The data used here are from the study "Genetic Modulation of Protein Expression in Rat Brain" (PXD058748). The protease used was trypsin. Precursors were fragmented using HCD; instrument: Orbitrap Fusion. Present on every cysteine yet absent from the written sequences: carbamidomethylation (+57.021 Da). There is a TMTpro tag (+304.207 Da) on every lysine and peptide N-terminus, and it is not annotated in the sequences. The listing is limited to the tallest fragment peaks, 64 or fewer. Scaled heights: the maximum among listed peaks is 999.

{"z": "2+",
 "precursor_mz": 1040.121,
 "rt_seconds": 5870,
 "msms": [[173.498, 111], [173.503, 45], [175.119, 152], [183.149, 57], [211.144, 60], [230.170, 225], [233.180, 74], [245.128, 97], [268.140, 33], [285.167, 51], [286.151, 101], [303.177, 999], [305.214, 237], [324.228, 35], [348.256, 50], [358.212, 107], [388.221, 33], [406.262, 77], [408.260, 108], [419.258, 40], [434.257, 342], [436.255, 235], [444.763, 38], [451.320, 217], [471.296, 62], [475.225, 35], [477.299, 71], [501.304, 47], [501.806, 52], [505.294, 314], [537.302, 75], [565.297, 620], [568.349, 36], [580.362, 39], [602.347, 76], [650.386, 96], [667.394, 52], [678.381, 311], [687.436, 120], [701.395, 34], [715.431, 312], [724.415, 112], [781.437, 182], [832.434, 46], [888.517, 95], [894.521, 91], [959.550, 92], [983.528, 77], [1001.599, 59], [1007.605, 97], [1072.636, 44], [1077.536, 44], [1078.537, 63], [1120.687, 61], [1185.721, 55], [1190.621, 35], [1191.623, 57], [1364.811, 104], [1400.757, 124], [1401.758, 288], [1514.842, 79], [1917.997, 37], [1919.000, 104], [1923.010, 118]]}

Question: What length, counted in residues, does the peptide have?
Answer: Its length is 14 residues.

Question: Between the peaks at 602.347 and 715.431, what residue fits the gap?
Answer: The observed gap, 113.084, agrees with the residue mass of leucine or isoleucine (L/I), 113.084.

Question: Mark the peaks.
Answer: b(1) at 434.257; b(2) at 505.294; b(4) at 715.431; whole tag at 305.214; y(1) at 451.320; y(5) at 781.437; a(4) at 687.436; y(4) at 724.415; internal LPF at 358.212; y(10) at 1364.811; y(7) at 1007.605; b(6) at 959.550; y(6) at 894.521; a(1) at 406.262; b(3) at 602.347; a(2) at 477.299; internal LPFI at 471.296; y(8) at 1120.687; b(8) at 1185.721; y(3) at 667.394; b(7) at 1072.636; y(2) at 580.362; internal PLPFI at 568.349

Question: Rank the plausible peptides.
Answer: {"EAPLPFILLGGSEK": "99%"}
Probable co-eluting peptide: MELPIISSAMLIGDQR (2+, m/z 1039.57): y(1) at 175.119; y(2) at 303.177; y(4) at 475.225; b(2) at 565.297; b(3) at 678.381; y(6) at 701.395; y(7) at 832.434; b(5) at 888.517; b(6) at 1001.599; y(10) at 1077.536; y(11) at 1190.621; y(13) at 1400.757